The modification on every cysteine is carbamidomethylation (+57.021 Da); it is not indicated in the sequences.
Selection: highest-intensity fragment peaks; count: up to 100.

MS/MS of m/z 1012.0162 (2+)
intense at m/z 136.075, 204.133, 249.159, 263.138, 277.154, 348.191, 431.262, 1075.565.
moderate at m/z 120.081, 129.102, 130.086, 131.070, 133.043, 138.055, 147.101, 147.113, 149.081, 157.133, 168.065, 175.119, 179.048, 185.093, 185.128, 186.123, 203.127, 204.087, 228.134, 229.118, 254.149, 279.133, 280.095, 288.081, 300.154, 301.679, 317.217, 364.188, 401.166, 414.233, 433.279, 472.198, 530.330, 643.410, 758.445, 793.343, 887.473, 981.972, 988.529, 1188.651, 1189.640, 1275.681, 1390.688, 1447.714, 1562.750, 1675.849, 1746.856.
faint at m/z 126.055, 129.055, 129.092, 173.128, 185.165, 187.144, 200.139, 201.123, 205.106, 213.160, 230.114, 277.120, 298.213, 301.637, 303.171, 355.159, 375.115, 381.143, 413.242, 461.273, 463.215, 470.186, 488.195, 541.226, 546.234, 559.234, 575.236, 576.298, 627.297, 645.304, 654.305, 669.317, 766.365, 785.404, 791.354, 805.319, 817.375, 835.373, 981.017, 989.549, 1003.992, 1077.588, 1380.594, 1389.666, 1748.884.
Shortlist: {"YIALDGDSLSTEDLVNLGK": "99%"}
Modified residues: none | Theoretical neutral mass: 2022.0157 Da | Error: +1.1 ppm | Bond coverage: 17 of 18 | Protein match: Histidine ammonia-lyase (Hal, P35492) | Taxon: Mus musculus | Precursor neutral mass: 2022.018 Da
Annotated peaks: 147.113 y1 +K, 204.133 y2 +G, 317.217 y3 +L, 431.262 y4 +N, 530.330 y5 +V, 643.410 y6 +L, 758.445 y7 +D, 887.473 y8 +E, 988.529 y9 +T, 1075.565 y10 +S, 1188.651 y11 +L, 1275.681 y12 +S, 1390.688 y13 +D, 1447.714 y14 +G, 1562.750 y15 +D, 1675.849 y16 +L, 1746.856 y17 +A, 277.154 b2 +YI, 348.191 b3 +A, 461.273 b4 +L, 576.298 b5 +D, 835.373 b8 +GDS, 1380.594 b13, 129.102 y1-18, 130.086 y1-17, 186.123 y2-18, 414.233 y4-17, 817.375 b8-18, 249.159 a2, 433.279 a4, 157.133 internal IA-28, 173.128 internal SL-28, 185.128 internal IA, 185.165 internal LV-28, 200.139 internal NL-28, 201.123 internal SL, 213.160 internal LV, 228.134 internal NL, 229.118 internal LD, 288.081 internal DGD, 298.213 internal IAL, 300.154 internal ALD, 375.115 internal DGDS, 401.166 internal LDGD, 136.075 immonium Y

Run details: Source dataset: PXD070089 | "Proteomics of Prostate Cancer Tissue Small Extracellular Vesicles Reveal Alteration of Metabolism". The sample was prepared from Mus musculus. Sample conditions: material: prostate tissue small extracellular vesicles; extract: ultracentrifugation with iodixanol density cushion. Protein cleavage by trypsin. Instrument = Q Exactive HF; fragmentation = HCD.